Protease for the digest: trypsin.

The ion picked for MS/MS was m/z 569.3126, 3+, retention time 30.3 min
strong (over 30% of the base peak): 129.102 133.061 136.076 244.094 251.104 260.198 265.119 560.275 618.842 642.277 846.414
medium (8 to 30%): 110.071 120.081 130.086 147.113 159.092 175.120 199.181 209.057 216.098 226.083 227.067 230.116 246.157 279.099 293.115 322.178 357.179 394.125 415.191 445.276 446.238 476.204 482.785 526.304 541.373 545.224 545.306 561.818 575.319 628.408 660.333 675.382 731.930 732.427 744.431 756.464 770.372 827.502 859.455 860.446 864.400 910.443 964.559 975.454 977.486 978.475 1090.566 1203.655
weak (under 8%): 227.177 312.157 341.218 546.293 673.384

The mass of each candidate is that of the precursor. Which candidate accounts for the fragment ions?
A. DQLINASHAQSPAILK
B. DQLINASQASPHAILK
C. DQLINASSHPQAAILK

The answer is A.

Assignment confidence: high
Fragment annotation: 147.113 = y1, 260.198 = y2, 541.373 = y5, 628.408 = y6, 756.464 = y7, 827.502 = y8, 964.559 = y9, 482.785 = y9++, 526.304 = y10++, 561.818 = y11++, 618.842 = y12++, 675.382 = y13++, 731.930 = y14++, 244.094 = b2, 357.179 = b3, 129.102 = y1-H2O, 130.086 = y1-NH3, 226.083 = b2-H2O, 227.067 = b2-NH3, 216.098 = a2, 341.218 = int(LIN), 110.071 = immonium H, 732.427 = y14++ isotope